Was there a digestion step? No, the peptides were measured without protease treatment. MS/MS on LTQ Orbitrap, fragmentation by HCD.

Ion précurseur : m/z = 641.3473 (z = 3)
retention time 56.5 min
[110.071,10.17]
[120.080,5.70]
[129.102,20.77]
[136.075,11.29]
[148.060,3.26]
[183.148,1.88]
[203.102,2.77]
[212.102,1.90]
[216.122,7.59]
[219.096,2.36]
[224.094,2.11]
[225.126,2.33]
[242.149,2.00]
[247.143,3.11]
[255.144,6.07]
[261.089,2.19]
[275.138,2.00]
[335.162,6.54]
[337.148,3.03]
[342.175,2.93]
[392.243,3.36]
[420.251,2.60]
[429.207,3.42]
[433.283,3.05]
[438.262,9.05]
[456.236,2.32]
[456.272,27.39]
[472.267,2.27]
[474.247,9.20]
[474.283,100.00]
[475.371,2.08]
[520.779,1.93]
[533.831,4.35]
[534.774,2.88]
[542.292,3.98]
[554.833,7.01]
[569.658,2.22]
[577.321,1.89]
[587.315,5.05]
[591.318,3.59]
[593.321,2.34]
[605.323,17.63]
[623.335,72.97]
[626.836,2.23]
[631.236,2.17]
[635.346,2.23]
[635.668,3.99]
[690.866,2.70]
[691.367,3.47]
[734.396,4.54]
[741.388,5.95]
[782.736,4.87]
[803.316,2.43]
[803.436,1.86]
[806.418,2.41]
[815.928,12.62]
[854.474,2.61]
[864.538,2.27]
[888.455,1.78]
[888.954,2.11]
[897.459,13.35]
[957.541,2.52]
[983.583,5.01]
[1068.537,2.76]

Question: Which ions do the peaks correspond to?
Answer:
mz,ion
110.071,Imm-H
136.075,Imm-Y
255.144,y2
275.138,b2-NH3
342.175,y3
429.207,y4
534.774,b9++
542.292,y5
591.318,b10++
626.836,b11++
635.668,parent-NH3+++
690.866,b12++
691.367,b12++ iso1
734.396,y14++
741.388,y7
815.928,y15++
854.474,y8
888.455,y16-H2O++
888.954,y16-NH3++
897.459,y16++
1068.537,b9

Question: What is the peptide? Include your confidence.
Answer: KYYGTREAVIAQISSHV - strong, 90%